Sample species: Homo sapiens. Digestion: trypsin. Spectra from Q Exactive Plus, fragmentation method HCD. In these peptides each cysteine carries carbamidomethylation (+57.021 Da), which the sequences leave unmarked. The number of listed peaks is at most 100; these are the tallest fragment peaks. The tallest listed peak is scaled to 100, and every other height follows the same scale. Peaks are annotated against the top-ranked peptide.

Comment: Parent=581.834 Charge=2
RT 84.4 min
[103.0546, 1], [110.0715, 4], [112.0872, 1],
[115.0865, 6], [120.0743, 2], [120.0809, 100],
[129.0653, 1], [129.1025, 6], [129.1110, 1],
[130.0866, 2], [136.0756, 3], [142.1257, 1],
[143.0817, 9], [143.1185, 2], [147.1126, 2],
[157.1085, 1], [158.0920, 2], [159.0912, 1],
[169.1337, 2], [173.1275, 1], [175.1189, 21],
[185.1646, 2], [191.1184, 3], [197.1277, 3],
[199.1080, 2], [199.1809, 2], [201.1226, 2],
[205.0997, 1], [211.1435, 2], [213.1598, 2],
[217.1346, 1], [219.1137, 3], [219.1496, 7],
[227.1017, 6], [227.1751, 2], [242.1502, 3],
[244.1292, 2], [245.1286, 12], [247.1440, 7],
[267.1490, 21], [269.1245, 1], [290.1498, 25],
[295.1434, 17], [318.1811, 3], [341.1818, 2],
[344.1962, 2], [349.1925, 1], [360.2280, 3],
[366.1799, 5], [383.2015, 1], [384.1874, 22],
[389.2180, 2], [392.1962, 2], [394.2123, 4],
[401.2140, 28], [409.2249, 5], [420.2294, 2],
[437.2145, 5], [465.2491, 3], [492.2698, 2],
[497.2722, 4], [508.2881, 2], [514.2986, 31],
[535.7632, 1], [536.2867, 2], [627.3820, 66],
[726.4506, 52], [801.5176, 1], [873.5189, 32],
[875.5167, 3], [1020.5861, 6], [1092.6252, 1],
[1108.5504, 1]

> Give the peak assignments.
175.1189  y1
401.2140  y3
514.2986  y4
627.3820  y5
726.4506  y6
873.5189  y7
1020.5861  y8
143.0817  b2
290.1498  b3
437.2145  b4
536.2867  b5
157.1085  y1-H2O
158.0920  y1-NH3
383.2015  y3-H2O
384.1874  y3-NH3
497.2722  y4-NH3
115.0865  a2
409.2249  a4
508.2881  a5
185.1646  internal VL-CO
191.1184  internal AF-CO
199.1080  internal PE-CO
199.1809  internal LL-CO
211.1435  internal LP
213.1598  internal VL
219.1137  internal AF
219.1496  internal FV-CO
227.1017  internal PE
227.1751  internal LL
247.1440  internal FV
267.1490  internal FF-CO
295.1434  internal FF
360.2280  internal FVL
366.1799  internal AFF
394.2123  internal FFV
465.2491  internal AFFV
112.0872  immonium R-NH3
120.0809  immonium F

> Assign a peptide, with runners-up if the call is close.
AAFFVLLPER
Confidence in the match: 99%

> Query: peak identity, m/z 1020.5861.
The m/z 1020.5861 peak is y8, meaning the last 8 residues (FFVLLPER), charge 1+.